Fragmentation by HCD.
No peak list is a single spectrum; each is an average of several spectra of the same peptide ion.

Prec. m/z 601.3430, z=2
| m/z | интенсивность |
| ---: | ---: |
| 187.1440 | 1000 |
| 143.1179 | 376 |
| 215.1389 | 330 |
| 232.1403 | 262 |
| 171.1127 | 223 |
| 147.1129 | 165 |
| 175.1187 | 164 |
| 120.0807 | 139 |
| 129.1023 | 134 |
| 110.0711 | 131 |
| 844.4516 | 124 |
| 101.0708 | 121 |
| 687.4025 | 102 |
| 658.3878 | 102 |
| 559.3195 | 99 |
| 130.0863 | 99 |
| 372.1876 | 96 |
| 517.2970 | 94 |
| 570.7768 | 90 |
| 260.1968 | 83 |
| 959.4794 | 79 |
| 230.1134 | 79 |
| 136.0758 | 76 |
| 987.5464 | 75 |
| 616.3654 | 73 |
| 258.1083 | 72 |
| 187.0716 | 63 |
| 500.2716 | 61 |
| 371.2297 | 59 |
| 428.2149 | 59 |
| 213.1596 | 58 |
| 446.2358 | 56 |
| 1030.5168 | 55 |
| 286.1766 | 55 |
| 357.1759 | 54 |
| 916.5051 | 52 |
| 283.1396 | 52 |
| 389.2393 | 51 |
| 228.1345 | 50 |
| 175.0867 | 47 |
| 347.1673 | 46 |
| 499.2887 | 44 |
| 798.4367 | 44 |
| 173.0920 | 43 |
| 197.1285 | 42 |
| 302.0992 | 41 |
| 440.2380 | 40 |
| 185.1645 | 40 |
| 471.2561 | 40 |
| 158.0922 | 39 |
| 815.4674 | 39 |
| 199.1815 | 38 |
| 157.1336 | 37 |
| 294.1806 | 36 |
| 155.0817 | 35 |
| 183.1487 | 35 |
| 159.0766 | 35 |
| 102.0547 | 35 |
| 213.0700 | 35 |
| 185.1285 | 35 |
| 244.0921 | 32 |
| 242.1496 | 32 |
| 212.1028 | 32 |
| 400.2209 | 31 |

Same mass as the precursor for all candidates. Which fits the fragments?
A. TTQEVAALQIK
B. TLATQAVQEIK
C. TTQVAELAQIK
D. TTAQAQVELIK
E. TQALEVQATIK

Answer: B

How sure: 99%
Peak assignments: a2 at 187.1440, AV-CO internal at 143.1179, b2 at 215.1389, AV internal at 171.1127, y1 at 147.1129, y1-H2O at 129.1023, imm(Q) at 101.0708, y6 at 687.4025, y1-NH3 at 130.0863, ATQA internal at 372.1876, y4 at 517.2970, y2 at 260.1968, TQ internal at 230.1134, y9 at 987.5464, y5 at 616.3654, QE internal at 258.1083, y4-NH3 at 500.2716, y3-H2O at 371.2297, AVQE internal at 428.2149, b3 at 286.1766, VQE internal at 357.1759, y8 at 916.5051, y3 at 389.2393, VQ internal at 228.1345, y4-H2O at 499.2887, y7-NH3 at 798.4367, AT internal at 173.0920, b2-H2O at 197.1285, y7 at 815.4674, LA-CO internal at 157.1336, AT-H2O internal at 155.0817, imm(E) at 102.0547, LA internal at 185.1285, TQ-H2O internal at 212.1028, TQAV internal at 400.2209